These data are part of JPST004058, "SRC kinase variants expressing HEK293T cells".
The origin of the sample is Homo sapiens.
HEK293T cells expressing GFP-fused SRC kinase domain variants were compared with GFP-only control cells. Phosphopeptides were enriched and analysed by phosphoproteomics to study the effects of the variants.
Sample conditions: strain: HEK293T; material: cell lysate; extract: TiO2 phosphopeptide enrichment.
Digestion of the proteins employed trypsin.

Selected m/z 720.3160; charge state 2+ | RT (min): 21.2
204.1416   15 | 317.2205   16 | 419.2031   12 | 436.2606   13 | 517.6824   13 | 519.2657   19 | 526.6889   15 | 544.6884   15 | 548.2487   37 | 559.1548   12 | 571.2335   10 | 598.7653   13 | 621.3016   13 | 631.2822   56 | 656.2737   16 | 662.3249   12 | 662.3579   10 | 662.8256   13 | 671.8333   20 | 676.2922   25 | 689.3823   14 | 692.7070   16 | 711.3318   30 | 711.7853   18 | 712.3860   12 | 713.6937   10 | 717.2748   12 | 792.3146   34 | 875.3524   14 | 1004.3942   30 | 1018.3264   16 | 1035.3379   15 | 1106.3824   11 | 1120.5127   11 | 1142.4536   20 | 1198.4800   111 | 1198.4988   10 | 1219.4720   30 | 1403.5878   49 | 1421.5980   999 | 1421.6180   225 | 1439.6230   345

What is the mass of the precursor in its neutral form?
1438.617 Da, i.e. (m/z − 1.00728) × 2.

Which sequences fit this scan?
QLGHEEDY(+79.97)ALGK
P(correct): 99%

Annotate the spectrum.
1439.6230: p
1198.4800: y10
631.2822: y5
548.2487: b5-NH3
792.3146: b7-NH3
1004.3942: y8
1219.4720: b10-NH3
676.2922: b6-H2O
317.2205: y3
656.2737: y11++
1035.3379: b8-NH3
526.6889: b8++
875.3524: y7
517.6824: b8-H2O++
419.2031: b4-NH3
1106.3824: b9-NH3
571.2335: y9++

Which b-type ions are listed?
b8.

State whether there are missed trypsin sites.
No missed cleavages.

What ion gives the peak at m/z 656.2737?
Peak m/z 656.2737 -> y11++: the last 11 residues (LGHEEDYALGK), charge 2+.

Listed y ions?
y3, y5, y7, y8, y9, y10 and y11.